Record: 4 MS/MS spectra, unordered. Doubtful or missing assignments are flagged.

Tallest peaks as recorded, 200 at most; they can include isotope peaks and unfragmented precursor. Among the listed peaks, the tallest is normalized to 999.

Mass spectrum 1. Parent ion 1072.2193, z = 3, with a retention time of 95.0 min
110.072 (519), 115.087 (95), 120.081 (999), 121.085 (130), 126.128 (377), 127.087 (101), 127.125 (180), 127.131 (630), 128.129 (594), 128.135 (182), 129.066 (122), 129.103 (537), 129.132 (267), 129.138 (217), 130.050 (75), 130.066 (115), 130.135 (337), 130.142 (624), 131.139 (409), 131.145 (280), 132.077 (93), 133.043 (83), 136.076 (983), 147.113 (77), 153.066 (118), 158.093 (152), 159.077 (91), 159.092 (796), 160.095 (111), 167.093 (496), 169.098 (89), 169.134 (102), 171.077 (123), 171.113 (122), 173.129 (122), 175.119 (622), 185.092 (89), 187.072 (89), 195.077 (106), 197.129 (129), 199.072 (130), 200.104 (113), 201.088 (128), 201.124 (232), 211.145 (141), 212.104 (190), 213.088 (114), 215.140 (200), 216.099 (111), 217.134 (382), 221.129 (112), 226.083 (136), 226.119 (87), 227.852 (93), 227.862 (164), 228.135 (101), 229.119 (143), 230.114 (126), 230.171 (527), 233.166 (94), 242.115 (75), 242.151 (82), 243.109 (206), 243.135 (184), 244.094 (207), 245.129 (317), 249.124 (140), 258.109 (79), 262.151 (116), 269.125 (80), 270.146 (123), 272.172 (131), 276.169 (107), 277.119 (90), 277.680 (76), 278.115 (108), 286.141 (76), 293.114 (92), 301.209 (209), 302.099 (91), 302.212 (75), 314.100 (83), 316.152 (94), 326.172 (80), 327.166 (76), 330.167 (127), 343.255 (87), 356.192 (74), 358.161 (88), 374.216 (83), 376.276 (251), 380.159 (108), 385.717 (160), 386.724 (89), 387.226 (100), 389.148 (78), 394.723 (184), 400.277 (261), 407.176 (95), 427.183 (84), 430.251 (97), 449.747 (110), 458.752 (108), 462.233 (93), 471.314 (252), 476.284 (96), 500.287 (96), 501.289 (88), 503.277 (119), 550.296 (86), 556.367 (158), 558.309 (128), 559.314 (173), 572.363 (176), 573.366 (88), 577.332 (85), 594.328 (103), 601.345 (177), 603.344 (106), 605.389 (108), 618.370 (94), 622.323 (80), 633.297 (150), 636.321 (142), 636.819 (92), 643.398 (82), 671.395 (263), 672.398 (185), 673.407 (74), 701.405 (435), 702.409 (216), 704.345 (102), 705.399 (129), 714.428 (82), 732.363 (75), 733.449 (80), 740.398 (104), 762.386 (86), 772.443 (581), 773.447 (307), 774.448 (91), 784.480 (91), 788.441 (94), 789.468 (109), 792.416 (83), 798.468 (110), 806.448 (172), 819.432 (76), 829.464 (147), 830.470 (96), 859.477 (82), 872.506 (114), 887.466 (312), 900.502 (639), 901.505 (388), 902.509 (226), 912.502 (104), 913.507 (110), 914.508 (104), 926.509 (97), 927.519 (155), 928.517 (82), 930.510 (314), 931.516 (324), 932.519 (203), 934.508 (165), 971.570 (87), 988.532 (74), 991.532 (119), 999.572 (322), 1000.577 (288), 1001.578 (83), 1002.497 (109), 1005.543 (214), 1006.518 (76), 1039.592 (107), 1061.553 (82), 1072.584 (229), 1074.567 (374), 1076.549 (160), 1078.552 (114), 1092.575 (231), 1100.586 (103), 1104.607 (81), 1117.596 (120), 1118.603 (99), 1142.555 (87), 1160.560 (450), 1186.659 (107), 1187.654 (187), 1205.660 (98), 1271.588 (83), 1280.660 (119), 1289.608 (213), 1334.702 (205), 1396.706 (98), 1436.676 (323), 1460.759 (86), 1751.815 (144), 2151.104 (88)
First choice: [+229.1629]-AVATEAQVPFLSMNGSEFIEM[+15.9949]IGGLGAAR with an M+3 precursor
Assignment confidence: leaning
Not ruled out: [+229.1629]-AVATEAQVPFLSM[+15.9949]NGSEFIEMIGGLGAAR with an M+3 precursor - doubtful
Same sequence; the site is what is uncertain.
Fragment ions, taking the likeliest candidate:
120.081 F immonium
900.502 b7
127.131 reporter ion
130.142 reporter ion
175.119 y1
128.129 reporter ion
772.443 b6
230.171 intact tag
701.405 b5
131.139 reporter ion
901.505 b7 isotope
126.128 reporter ion
130.135 reporter ion
999.572 b8
773.447 b6 isotope
1000.577 b8 isotope
131.145 reporter ion
129.132 reporter ion
400.277 b2
471.314 b3
902.509 b7 2nd isotope
129.138 reporter ion
702.409 b5 isotope
301.209 b1
1187.654 y12-CH4SO isotope
128.135 reporter ion
127.125 reporter ion
601.345 y7
572.363 b4
927.519 y10-CH4SO isotope
158.093 y1-NH3
1751.815 y17-NH3
121.085 F immonium isotope
872.506 a7
200.104 int(GAA)
1039.592 y11-CH4SO
1186.659 y12-CH4SO
228.135 int(IGG)
926.509 y10-CH4SO
774.448 b6 2nd isotope
573.366 b4 isotope
971.570 a8
762.386 y15++
374.216 y4
1001.578 b8 2nd isotope
928.517 y10-CH4SO 2nd isotope
714.428 y8
242.151 int(LGA)
302.212 b1 isotope
673.407 a5

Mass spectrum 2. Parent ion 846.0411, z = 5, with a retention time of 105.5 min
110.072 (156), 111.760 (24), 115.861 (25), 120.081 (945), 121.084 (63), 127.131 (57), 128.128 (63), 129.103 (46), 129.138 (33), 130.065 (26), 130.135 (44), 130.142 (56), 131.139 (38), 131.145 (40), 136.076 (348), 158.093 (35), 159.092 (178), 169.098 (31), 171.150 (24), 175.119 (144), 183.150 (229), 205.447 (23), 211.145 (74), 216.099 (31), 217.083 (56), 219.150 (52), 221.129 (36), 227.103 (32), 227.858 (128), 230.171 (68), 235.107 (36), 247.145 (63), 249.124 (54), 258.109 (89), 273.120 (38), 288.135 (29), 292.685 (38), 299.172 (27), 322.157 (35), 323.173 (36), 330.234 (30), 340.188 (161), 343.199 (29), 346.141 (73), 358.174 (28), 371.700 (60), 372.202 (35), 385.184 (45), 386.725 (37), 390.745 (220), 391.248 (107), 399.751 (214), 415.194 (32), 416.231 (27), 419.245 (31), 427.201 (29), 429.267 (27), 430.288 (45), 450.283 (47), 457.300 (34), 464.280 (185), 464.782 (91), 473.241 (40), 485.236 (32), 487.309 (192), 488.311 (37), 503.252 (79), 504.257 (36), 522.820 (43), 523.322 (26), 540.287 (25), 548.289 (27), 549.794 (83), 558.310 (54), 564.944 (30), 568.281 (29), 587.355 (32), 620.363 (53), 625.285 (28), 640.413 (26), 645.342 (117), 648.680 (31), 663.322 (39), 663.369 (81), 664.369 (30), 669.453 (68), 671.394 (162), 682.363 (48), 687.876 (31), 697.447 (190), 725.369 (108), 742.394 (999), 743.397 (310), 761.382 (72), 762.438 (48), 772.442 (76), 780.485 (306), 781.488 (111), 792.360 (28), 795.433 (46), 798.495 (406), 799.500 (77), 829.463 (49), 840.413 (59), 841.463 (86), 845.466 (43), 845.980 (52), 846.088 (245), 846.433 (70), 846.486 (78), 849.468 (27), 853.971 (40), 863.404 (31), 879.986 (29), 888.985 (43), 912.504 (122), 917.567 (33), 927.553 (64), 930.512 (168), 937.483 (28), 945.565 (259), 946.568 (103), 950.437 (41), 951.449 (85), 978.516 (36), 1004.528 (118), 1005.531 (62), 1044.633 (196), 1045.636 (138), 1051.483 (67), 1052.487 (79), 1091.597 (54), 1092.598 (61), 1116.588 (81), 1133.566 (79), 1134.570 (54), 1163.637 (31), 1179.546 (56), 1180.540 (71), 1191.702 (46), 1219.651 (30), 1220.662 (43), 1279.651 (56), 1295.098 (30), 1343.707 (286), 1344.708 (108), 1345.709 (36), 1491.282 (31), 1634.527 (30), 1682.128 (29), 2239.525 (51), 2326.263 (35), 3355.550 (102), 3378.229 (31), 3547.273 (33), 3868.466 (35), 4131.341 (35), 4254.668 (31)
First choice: [+229.1629]-SIGPLTFVFTGSGNVSQGAQEVFSELPIEYVPPEMLR with an M+1 precursor
Assignment confidence: fairly confident
Not ruled out: nothing close
Molecular formula: C190[13C]4H299N44[15N]O58S
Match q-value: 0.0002
Fragment ions:
742.394 y6
120.081 F immonium
798.495 b6
136.076 Y immonium
743.397 y6 isotope
780.485 b6-H2O
1343.707 y11
945.565 b7
183.150 int(PL-CO)
1044.633 b8
487.309 b3
697.447 b5
340.188 int(ELP)
175.119 y1
1045.636 b8 isotope
1004.528 y8
645.342 y5
781.488 b6-H2O isotope
725.369 y6-NH3
1344.708 y11 isotope
946.568 b7 isotope
258.109 int(QE)
841.463 y7
503.252 int(PIEY)
1133.566 y9
799.500 b6 isotope
211.145 int(PL)
230.171 intact tag
669.453 a5
927.553 b7-H2O
121.084 F immonium isotope
128.128 reporter ion
247.145 int(FV)
1005.531 y8 isotope
371.700 y6++
127.131 reporter ion
130.142 reporter ion
217.083 int(SE)
1134.570 y9 isotope
249.124 int(TF)
219.150 int(FV-CO)
1191.702 b9
430.288 b2
385.184 int(QGAQ)
130.135 reporter ion
131.145 reporter ion
273.120 int(SQG)
131.139 reporter ion
488.311 b3 isotope
504.257 int(PIEY) isotope
1345.709 y11 2nd isotope
235.107 int(FS)
323.173 y5++
221.129 int(TF-CO)
372.202 y6++ isotope
158.093 y1-NH3
917.567 a7
129.138 reporter ion
227.103 int(PE)
419.245 y3
216.099 int(SQ)
568.281 int(PPEML)
358.174 int(SGNV)
548.289 y4

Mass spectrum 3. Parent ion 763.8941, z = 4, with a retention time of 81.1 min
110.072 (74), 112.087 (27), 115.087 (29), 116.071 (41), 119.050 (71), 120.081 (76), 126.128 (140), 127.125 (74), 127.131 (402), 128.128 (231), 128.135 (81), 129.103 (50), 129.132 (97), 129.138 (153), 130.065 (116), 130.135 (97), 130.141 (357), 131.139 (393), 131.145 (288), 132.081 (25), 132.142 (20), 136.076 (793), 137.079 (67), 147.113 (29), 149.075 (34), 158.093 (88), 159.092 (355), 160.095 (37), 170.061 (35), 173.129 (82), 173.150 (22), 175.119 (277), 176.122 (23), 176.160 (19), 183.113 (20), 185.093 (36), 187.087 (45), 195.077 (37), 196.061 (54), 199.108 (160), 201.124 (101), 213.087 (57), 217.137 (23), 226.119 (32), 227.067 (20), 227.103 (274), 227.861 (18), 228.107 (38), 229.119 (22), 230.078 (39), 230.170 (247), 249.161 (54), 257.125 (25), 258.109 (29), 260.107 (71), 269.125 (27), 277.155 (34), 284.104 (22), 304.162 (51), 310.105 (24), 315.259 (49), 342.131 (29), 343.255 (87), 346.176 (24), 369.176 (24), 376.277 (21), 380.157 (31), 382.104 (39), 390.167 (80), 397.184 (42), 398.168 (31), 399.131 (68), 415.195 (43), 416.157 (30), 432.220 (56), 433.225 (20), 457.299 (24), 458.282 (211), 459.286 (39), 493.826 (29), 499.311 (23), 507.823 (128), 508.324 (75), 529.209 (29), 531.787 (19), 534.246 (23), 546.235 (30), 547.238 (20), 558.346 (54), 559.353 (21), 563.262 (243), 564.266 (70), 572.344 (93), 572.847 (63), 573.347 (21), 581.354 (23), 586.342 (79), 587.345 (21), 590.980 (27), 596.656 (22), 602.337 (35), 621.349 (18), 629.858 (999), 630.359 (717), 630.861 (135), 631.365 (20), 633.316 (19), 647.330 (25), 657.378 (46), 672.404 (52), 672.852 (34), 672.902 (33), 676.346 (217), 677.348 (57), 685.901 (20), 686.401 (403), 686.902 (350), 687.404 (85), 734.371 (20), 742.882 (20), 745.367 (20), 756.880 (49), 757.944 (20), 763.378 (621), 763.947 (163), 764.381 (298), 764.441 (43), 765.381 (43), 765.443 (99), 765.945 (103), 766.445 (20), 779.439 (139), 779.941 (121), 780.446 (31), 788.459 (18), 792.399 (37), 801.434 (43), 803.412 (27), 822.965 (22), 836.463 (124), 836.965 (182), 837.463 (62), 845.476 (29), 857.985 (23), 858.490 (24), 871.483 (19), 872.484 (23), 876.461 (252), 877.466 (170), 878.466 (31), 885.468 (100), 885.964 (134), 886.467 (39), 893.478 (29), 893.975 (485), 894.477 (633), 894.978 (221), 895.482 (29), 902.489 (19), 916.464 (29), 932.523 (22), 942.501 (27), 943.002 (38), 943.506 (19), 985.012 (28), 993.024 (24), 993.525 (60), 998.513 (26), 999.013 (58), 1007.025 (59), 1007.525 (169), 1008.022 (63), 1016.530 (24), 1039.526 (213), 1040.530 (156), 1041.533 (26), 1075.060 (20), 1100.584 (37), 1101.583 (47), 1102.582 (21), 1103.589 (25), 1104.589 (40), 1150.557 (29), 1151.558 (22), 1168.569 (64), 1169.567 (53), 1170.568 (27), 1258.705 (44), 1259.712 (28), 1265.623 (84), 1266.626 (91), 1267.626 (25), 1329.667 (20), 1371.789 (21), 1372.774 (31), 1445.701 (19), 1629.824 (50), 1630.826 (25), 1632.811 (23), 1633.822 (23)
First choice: [+229.1629]-IDQAK[+229.1629]EDLWNDPEYLSLMQER with an M+1 precursor
Assignment confidence: confident
Not ruled out: nothing close
Molecular formula: C129[13C]8H213N31[15N]2O43S
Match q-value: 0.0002
Fragment ions:
629.858 b7++
136.076 Y immonium
630.359 b7++ isotope
894.477 b11++ isotope
893.975 b11++
686.401 b8++
127.131 reporter ion
131.139 reporter ion
130.141 reporter ion
159.092 W immonium
686.902 b8++ isotope
131.145 reporter ion
175.119 y1
227.103 int(PE)
876.461 y7
230.170 intact tag
563.262 y4
128.128 reporter ion
894.978 b11++ 2nd isotope
676.346 y5
1039.526 y8
458.282 b2
836.965 b10++ isotope
877.466 y7 isotope
1007.525 b13++ isotope
199.108 int(PE-CO)
1040.530 y8 isotope
129.138 reporter ion
126.128 reporter ion
779.439 b9++
630.861 b7++ 2nd isotope
885.964 b11-NH3++ isotope
507.823 b5++
836.463 b10++
779.941 b9++ isotope
201.124 int(LS)
885.468 b11-NH3++
129.132 reporter ion
130.135 reporter ion
572.344 b6++
1266.626 y10 isotope
158.093 y1-NH3
343.255 b1
687.404 b8++ 2nd isotope
1265.623 y10
173.129 int(LS-CO)
128.135 reporter ion
390.167 int(PEY)
586.342 b3
508.324 b5++ isotope
127.125 reporter ion
260.107 int(MQ)
564.266 y4 isotope
137.079 Y immonium isotope
1168.569 y9
1008.022 b13++ 2nd isotope
572.847 b6++ isotope
837.463 b10++ 2nd isotope
1007.025 b13++
999.013 b13-NH3++ isotope
213.087 int(DP)
677.348 y5 isotope
432.220 y3
249.161 int(YL-CO)
558.346 a3
1169.567 y9 isotope
304.162 y2
315.259 a1
657.378 b4
1258.705 b7
415.195 y3-NH3
459.286 b2 isotope
886.467 b11-NH3++ 2nd isotope
230.078 int(ND)
228.107 int(PE) isotope
943.002 b12++ isotope
160.095 W immonium isotope
185.093 int(DP-CO)
602.337 int(K[+229.1629]ED)
277.155 int(YL)
878.466 y7 2nd isotope
780.446 b9++ 2nd isotope
416.157 int(WND)
546.235 y4-NH3
895.482 b11++ 3rd isotope
258.109 int(QE)
342.131 int(DPE)
1150.557 y9-H2O
1259.712 b7 isotope
112.087 R-NH3 immonium
1170.568 y9 2nd isotope
942.501 b12++
998.513 b13-NH3++
1041.533 y8 2nd isotope
1267.626 y10 2nd isotope
176.122 y1 isotope
499.311 b5-NH3++
1151.558 y9-H2O isotope
229.119 int(DL)
587.345 b3 isotope
1371.789 b8
559.353 a3 isotope
573.347 b6++ 2nd isotope
547.238 y4-NH3 isotope
745.367 y6-H2O
183.113 int(LS-H2O)
132.142 reporter ion isotope
433.225 y3 isotope
631.365 b7++ 3rd isotope
943.506 b12++ 2nd isotope
633.316 y10++
621.349 b7-NH3++

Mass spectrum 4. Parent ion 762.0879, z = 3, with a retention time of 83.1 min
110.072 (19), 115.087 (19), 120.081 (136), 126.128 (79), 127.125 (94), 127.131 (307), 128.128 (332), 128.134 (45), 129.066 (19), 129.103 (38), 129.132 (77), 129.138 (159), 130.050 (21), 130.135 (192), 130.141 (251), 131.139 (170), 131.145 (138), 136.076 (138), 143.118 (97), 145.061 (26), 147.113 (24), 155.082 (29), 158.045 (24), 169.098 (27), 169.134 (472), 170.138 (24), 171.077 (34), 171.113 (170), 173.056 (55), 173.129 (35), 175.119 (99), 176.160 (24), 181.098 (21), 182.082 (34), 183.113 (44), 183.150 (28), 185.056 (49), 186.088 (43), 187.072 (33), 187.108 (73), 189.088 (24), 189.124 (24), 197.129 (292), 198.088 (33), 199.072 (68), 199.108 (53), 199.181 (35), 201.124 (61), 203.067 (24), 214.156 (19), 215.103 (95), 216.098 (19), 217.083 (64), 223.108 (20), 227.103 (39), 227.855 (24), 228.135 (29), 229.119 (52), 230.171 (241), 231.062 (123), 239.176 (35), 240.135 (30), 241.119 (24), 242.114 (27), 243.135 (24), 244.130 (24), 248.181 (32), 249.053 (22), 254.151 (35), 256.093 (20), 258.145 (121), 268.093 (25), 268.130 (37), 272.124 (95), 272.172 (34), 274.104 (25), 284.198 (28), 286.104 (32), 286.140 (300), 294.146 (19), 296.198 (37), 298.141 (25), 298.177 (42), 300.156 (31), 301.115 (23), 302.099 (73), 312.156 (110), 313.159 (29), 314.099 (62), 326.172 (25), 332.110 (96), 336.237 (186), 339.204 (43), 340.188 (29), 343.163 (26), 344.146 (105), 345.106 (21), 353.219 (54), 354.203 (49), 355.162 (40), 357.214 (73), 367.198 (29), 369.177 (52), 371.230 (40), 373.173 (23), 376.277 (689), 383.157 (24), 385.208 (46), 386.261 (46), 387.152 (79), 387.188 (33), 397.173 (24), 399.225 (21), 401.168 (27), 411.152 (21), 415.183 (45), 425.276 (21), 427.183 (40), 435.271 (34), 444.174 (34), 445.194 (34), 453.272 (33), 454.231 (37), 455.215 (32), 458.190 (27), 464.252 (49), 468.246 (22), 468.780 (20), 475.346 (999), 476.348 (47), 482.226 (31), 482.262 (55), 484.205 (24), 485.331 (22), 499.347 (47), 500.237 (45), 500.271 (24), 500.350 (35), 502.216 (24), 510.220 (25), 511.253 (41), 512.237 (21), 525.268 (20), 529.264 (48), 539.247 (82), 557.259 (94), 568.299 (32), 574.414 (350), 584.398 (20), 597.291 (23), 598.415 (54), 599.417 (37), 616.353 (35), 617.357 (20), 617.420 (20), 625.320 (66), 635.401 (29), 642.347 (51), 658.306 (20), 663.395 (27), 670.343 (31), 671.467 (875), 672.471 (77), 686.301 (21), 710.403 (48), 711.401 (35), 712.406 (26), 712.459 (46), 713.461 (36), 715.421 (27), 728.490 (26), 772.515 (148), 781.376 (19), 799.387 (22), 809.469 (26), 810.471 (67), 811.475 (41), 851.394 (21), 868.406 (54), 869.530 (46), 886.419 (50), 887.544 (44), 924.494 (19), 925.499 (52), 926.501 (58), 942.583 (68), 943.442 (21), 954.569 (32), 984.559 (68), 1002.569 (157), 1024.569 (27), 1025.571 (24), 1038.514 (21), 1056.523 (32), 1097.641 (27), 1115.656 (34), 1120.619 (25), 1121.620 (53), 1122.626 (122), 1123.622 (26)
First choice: IGDVDGIESLGLLDDTPVVK[+229.1629]
Assignment confidence: confident
Not ruled out: nothing close
Molecular formula: C98[13C]4H171N22[15N]O35
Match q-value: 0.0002
Fragment ions:
475.346 y2
671.467 y4
376.277 y1
169.134 int(PV-CO)
574.414 y3
128.128 reporter ion
127.131 reporter ion
286.140 b3
197.129 int(PV)
130.141 reporter ion
230.171 intact tag
130.135 reporter ion
336.237 y4++
131.139 reporter ion
171.113 b2
129.138 reporter ion
1002.569 y7
772.515 y5
131.145 reporter ion
231.062 int(DD)
258.145 a3
344.146 int(LDD)
143.118 a2
332.110 int(DDT)
272.124 int(GDV)
215.103 int(DV)
127.125 reporter ion
557.259 b6
539.247 b6-H2O
387.152 int(GDVD)
126.128 reporter ion
672.471 y4 isotope
129.132 reporter ion
357.214 a4
187.108 int(DV-CO)
199.072 int(ES-H2O)
984.559 y7-H2O
217.083 int(ES)
314.099 int(DDT-H2O)
201.124 int(SL)
173.056 int(GD)
868.406 b9-H2O
199.108 int(TP)
229.119 int(LD)
642.347 a7
886.419 b9
529.264 a6
476.348 y2 isotope
385.208 b4
869.530 y6-H2O
128.134 reporter ion
415.183 int(DGIE)
500.237 b5
183.113 int(SL-H2O)
887.544 y6
298.177 int(TPV)
371.230 int(SLGL)
296.198 int(PVV)
268.130 b3-H2O
173.129 int(SL-CO)
435.271 y6-H2O++
1115.656 y8
445.194 int(LDDT)
387.188 int(GIES)
1056.523 b11
482.226 b5-H2O
670.343 b7
300.156 int(GIE)
367.198 b4-H2O
284.198 int(LGL)
1097.641 y8-H2O
145.061 int(GD-CO)
203.067 int(DD-CO)
189.088 int(ES-CO)
243.135 int(IE)
170.138 int(PV-CO) isotope
799.387 b8
399.225 int(GLLD)
181.098 int(TP-H2O)
1038.514 b11-H2O
781.376 b8-H2O

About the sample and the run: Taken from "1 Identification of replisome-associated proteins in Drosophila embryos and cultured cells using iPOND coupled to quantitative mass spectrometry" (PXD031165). Organism of origin: Drosophila melanogaster. The sample: extract: iPOND streptavidin pull-down of EdU-labelled nascent chromatin; multiplexed conditions: EdU pulse and thymidine chase replicates. Enzyme: trypsin. Which fragmentation method? HCD.